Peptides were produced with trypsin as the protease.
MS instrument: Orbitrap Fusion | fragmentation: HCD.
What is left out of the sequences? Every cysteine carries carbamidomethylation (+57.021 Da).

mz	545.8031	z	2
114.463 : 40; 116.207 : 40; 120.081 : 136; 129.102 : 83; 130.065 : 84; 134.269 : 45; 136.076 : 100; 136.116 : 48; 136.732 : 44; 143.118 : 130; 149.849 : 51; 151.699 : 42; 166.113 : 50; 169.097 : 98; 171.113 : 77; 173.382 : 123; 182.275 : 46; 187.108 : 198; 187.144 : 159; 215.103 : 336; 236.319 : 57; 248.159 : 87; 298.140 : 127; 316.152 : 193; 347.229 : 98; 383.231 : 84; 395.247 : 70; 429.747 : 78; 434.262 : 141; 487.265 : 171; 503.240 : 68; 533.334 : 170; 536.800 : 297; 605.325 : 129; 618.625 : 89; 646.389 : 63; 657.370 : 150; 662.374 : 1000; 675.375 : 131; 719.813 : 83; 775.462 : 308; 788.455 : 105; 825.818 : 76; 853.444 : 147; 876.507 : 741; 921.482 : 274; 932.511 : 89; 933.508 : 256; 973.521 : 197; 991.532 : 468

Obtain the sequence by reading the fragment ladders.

Taking the precursor at m/z 545.8031 with its charge of 2+, we get a neutral mass of 1089.592 Da.

y ladder from the C-terminus, baseline water + proton = 19.018:
y2 248.159: +229.141 = possibly K + T (order not shown)
y3 347.229: +99.070 = V
y4 434.262: +87.033 = S
y5 533.334: +99.072 = V
y6 662.374: +129.040 = E
y7 775.462: +113.088 = L/I
y8 876.507: +101.045 = T
y9 991.532: +115.025 = D
Final y -> MH+: 99.07 = V

b series, read from the N-terminus, starting from a proton (1.007):
b2 215.103: +214.096 = possibly D + V (order not shown)
b3 316.152: +101.049 = T

Reading, N- to C-terminus: VDTLEVSV[229.141] (unresolved stretches are given as masses). Read L as L or I.

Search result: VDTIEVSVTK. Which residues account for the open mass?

TK weighs 229.143, for the gap of 229.141.
Total: 1089.592 Da calculated, 1089.592 Da from the precursor.

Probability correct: 0.99
Peak identities: y1-H2O = 129.102; a2 = 187.108; b2 = 215.103; y2 = 248.159; b3-H2O = 298.140; b3 = 316.152; y3 = 347.229; y8-H2O++ = 429.747; y4 = 434.262; y9-H2O++ = 487.265; y5 = 533.334; prec-H2O++ = 536.800; y6 = 662.374; y7 = 775.462; y8 = 876.507; y9-H2O = 973.521; y9 = 991.532